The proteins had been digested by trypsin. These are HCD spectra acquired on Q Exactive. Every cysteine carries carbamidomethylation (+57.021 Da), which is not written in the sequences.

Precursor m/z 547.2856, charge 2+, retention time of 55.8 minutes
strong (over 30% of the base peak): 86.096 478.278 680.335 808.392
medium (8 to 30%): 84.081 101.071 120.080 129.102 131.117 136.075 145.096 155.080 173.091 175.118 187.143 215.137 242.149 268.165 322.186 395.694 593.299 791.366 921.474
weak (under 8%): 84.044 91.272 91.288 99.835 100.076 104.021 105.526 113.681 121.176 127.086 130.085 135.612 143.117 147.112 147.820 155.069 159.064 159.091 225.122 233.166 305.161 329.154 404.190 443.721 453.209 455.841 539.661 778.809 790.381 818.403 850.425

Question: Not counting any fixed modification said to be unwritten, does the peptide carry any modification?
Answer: No, nothing to report.

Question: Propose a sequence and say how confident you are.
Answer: ATLQSDGVFR
Conf.: 99%

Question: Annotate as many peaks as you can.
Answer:
86.10: imm(L/I)
680.34: y6
808.39: y7
478.28: y4
173.09: b2
175.12: y1
921.47: y8
791.37: y7-NH3
120.08: imm(F)
268.17: b3-H2O
187.14: int TL-CO
322.19: y2
145.10: a2
395.69: y7-H2O++
593.30: y5
242.15: int LQ
215.14: int TL
101.07: imm(Q)
155.08: b2-H2O
790.38: y7-H2O
305.16: y2-NH3
84.04: imm(Q-NH3)

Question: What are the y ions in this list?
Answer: y1, y2, y4, y5, y6, y7 and y8.